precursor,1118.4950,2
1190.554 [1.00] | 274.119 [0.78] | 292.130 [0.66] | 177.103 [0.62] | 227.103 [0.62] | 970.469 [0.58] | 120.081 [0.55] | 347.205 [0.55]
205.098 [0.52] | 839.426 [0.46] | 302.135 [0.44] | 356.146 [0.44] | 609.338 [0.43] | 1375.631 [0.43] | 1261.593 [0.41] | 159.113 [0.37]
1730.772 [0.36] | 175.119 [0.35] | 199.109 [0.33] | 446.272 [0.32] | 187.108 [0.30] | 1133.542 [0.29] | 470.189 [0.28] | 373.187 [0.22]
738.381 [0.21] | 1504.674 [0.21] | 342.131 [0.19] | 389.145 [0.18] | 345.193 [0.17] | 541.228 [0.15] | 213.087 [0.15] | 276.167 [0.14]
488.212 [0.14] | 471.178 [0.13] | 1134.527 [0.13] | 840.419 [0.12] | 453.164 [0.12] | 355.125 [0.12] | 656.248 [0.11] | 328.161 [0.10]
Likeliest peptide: GFSVDPEENAGYMTEYVATR
Match probability: 0.99
Chemical formula: C97H142N24O35S
Monoisotopic mass: 2234.9790 Da
Mass error: -1.6 ppm
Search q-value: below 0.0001
Protein match: Mitogen-activated protein kinase (mak-1, Q7RVR1)
Protein positions: 173-192
Measured neutral mass: 2234.975 Da
Order not fixed by the main ion series: G1-F2, V4-D5, P6-E7
Annotation: y1 175.119 | y2 276.167 | y3 347.205 | y4 446.272 | y5 609.338 | y6 738.381 | y7 839.426 | y8 970.469 | y9 1133.542 | y10 1190.554 | y11 1261.593 | y12 1375.631 | y13 1504.674 | y15 1730.772 | b2 205.098 | b3 292.130 | b3-18 274.119 | b4-18 373.187 | b5-18 488.212 | a2 177.103 | internal-SV-28 159.113 | internal-SV 187.108 | internal-PE-28 199.109 | internal-DP 213.087 | internal-PE 227.103 | internal-SVD 302.135 | internal-DPE 342.131 | internal-PEE 356.146 | internal-PEEN 470.189 | internal-PEENA 541.228 | immonium F 120.081

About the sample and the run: Origin (species): Neurospora crassa. Sample details: strain: FGSC 2489; genotype: wild type; medium: Vogel's salts, pre-grown on 2% sucrose; treatment: cellobiose; dose: 0.5%; time: 2 minute. Digestion of the proteins employed trypsin. The data come from Q Exactive.